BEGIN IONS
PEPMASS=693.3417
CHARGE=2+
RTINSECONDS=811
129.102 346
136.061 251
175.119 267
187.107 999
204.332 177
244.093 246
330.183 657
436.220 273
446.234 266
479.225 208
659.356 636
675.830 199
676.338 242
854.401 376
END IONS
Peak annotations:
ion	m/z
y1+ +R	175.119
y4+ +PSS	446.234
y6+ +GR	659.356
y8++ +PD	436.220
b3+ +GEG	244.093
y8-NH3+	854.401
Matches:
1. GEGLGTPDGRPSSR (fairly high)
Molecular formula: C55H92N20O22
Precursor error: -0.5 ppm
Backbone bonds with an ion: 5 of 13
From protein: Lantibiotic modification protein (MXAN_2857, Q1D8F5)
Protein's organism: Myxococcus xanthus
Precursor neutral mass: 1384.669 Da

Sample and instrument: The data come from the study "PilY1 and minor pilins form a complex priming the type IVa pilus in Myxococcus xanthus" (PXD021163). The sample material stems from Myxococcus xanthus DK 1622. Proteins were digested with trypsin. Data acquired on Q Exactive.